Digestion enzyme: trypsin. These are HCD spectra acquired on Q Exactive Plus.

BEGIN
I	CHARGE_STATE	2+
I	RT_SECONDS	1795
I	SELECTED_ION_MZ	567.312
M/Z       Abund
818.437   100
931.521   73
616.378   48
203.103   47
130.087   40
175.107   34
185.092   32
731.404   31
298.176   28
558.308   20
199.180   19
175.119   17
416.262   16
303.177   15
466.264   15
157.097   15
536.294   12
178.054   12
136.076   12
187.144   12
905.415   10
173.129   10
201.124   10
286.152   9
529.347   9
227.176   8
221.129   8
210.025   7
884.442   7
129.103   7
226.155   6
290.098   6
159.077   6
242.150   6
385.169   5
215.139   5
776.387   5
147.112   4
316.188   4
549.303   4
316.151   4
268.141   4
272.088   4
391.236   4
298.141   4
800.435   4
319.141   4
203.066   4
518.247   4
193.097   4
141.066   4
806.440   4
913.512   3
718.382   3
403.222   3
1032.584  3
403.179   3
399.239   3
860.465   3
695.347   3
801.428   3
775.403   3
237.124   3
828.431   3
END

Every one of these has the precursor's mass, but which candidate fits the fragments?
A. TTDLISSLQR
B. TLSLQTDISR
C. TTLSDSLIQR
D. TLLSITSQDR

C - TTLSDSLIQR.

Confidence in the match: secure, 99%
Ion assignments:
- 175.119: y1
- 303.177: y2
- 416.262: y3
- 529.347: y4
- 616.378: y5
- 731.404: y6
- 818.437: y7
- 931.521: y8
- 466.264: y8^2
- 203.103: b2
- 316.188: b3
- 403.222: b4
- 518.247: b5
- 286.152: y2-17
- 399.239: y3-17
- 913.512: y8-18
- 185.092: b2-18
- 298.176: b3-18
- 175.107: a2
- 558.308: precursor-18^2
- 173.129: internal-LS-28
- 187.144: internal-TL-28
- 199.180: internal-LI-28
- 201.124: internal-LS
- 203.066: internal-SD
- 215.139: internal-TL
- 227.176: internal-LI
- 242.150: internal-IQ
- 272.088: internal-SDS-18
- 290.098: internal-SDS
- 298.141: internal-LSD-18
- 316.151: internal-LSD